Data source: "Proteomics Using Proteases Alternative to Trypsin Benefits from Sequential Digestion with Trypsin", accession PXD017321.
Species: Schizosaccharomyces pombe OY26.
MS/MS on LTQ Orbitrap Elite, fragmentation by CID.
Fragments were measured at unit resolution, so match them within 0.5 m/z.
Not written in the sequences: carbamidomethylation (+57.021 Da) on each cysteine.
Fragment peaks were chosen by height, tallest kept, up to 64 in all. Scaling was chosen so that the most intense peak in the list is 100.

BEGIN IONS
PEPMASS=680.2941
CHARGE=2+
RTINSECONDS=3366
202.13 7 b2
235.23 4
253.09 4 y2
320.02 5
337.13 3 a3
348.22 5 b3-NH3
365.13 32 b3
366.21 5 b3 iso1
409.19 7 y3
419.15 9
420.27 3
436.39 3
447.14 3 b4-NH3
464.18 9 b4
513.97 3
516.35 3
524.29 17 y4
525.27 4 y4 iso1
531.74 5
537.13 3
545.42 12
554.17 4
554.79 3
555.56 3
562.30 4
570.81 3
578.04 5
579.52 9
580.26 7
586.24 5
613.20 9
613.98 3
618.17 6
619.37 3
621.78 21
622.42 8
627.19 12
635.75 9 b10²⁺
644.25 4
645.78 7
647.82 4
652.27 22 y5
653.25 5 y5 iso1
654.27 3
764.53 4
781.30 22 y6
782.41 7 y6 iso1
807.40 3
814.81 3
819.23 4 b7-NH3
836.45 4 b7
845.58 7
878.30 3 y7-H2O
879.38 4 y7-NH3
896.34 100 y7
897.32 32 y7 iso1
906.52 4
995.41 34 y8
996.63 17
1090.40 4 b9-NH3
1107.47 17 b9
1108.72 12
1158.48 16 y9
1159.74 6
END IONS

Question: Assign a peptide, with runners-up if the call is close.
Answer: SNYVDEQDRYA
Certainty: 99%
Other contenders: none close

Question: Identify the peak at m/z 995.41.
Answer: For m/z 995.41, the assignment is y8: the last 8 residues (VDEQDRYA), charge 1+.